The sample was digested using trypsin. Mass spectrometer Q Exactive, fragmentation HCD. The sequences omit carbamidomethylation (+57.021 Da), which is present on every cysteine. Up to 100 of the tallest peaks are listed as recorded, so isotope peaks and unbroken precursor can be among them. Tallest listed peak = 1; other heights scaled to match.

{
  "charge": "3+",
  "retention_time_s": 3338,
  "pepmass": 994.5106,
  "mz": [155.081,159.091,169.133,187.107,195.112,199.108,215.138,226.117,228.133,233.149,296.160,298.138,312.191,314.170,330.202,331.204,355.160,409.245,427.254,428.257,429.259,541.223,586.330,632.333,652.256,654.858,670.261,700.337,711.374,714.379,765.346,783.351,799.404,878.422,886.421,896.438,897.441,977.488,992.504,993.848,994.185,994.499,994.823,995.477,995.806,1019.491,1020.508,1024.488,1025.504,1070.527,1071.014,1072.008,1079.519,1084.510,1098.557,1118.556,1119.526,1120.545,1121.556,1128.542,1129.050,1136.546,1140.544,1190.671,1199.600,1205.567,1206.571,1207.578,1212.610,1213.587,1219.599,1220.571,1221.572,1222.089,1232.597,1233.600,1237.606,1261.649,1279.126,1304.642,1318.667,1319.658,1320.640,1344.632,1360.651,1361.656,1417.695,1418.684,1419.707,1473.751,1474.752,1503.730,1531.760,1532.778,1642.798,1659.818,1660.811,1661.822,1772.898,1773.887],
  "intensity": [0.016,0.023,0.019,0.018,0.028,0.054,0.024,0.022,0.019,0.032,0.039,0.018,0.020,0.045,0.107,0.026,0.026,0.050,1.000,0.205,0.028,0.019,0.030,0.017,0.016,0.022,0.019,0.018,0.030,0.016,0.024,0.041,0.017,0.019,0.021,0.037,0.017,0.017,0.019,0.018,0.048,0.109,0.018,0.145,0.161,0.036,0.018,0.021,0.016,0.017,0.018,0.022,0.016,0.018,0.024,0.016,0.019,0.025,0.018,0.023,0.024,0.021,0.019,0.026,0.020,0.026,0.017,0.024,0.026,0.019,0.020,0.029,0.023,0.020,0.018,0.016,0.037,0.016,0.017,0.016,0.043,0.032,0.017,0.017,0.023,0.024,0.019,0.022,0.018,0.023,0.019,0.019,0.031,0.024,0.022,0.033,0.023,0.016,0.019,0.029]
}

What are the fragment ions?
233.149 -> y2; 330.202 -> y3; 427.254 -> y4; 155.081 -> b2; 226.117 -> b3; 355.160 -> b4; 541.223 -> b6; 670.261 -> b7; 783.351 -> b8; 896.438 -> b9; 1024.488 -> b10; 1237.606 -> b12; 1072.008 -> b20²⁺; 1128.542 -> b21²⁺; 215.138 -> y2-H2O; 312.191 -> y3-H2O; 409.245 -> y4-H2O; 652.256 -> b7-H2O; 765.346 -> b8-H2O; 878.422 -> b9-H2O; 1219.599 -> b12-H2O; 1220.571 -> b12-NH3; 1119.526 -> b21-H2O²⁺; 994.499 -> precursor³⁺; 195.112 -> internal PP; 199.108 -> internal PT; 228.133 -> internal VQ; 296.160 -> internal PPT; 298.138 -> internal PAE; 159.091 -> immonium W; 331.204 -> y3 isotope; 428.257 -> y4 isotope; 429.259 -> y4 2nd isotope; 897.441 -> b9 isotope; 1129.050 -> b21²⁺ isotope; 1221.572 -> b12-NH3 isotope

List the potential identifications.
GPAEADELLQNVGYVQTHGYIWIPPTL [near certain, 99%]